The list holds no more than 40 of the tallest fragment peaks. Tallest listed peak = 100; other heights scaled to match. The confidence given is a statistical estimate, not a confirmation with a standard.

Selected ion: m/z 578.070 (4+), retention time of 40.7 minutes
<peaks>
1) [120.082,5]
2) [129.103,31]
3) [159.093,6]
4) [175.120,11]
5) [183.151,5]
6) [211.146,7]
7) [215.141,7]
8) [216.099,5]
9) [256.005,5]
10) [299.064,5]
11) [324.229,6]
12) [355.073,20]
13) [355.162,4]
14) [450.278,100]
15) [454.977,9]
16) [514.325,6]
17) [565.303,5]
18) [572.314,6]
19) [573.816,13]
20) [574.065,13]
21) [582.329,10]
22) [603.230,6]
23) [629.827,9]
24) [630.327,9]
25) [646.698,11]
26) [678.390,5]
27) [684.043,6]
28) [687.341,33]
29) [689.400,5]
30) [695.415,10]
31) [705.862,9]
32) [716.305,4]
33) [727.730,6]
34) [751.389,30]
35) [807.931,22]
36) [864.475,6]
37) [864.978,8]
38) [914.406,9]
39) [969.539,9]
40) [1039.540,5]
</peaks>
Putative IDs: {"KNEPLIIKDDEDVRENIIR": 0.99}
Modifications: none; Theoretical neutral mass: 2308.2387 Da; Share of listed intensity explained: 72%; From protein: Cadherin-8 (CDH8, P55286); Position in protein: 648-666; Precursor neutral mass: 2308.251 Da
Peaks accounted for: 450.278 (y7++) | 687.341 (y11++) | 751.389 (y12++) | 807.931 (y13++) | 573.816 (parent-NH3++++) | 574.065 (parent-NH3++++ isotope) | 175.120 (y1) | 646.698 (y16+++) | 695.415 (b6) | 582.329 (b5) | 630.327 (y10++ isotope) | 969.539 (y16++) | 629.827 (y10++) | 705.862 (b12++) | 864.978 (y14++ isotope) | 211.146 (internal PL) | 572.314 (y9++) | 727.730 (y18+++) | 324.229 (internal PLI) | 864.475 (y14++) | 565.303 (b5-NH3) | 678.390 (b6-NH3) | 183.151 (internal PL-CO) | 355.162 (b3-NH3)

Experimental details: Sampled organism(s): Homo sapiens. Fragmentation was carried out by HCD.